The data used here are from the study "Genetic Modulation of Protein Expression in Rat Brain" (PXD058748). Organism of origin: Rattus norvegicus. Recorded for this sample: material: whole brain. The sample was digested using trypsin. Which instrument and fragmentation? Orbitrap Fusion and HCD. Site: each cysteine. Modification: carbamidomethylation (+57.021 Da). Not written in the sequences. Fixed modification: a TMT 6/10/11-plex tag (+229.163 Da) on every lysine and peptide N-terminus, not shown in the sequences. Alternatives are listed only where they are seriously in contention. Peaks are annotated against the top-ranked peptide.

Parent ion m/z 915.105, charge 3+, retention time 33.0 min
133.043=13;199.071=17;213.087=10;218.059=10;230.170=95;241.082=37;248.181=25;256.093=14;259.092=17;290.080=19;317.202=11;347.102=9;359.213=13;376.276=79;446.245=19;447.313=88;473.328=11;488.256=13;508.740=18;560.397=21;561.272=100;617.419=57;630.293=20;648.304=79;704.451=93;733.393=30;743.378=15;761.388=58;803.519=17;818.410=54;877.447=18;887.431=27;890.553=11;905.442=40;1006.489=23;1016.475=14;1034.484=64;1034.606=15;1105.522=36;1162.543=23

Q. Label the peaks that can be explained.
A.
y1: 376.28
y2: 447.31
y3: 560.40
y4: 617.42
y5: 704.45
y6: 803.52
y7: 890.55
y9: 1034.61
b1: 317.20
b2: 446.25
b3: 561.27
b4: 648.30
b5: 761.39
b6: 818.41
b7: 905.44
b8: 1034.48
b9: 1105.52
b10: 1162.54
b4-H2O: 630.29
b5-H2O: 743.38
b7-H2O: 887.43
b8-H2O: 1016.48
a5: 733.39
a7: 877.45
a8: 1006.49
internal GC: 218.06
internal EE-H2O: 241.08
internal EE: 259.09
internal CE: 290.08
internal GCE: 347.10
Imm-C(cam): 133.04
whole tag: 230.17

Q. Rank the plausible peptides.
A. SEDSLGSEAGCEEEGSSVSGLAK 0.99

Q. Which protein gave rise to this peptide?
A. Clustered mitochondria protein homolog (Cluh, A0A0U1RRV5), residues 693 to 715 (not unique: other genes encoding it, 1).

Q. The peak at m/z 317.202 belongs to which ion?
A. m/z 317.202 = b1; the first residue (S), charge 1+.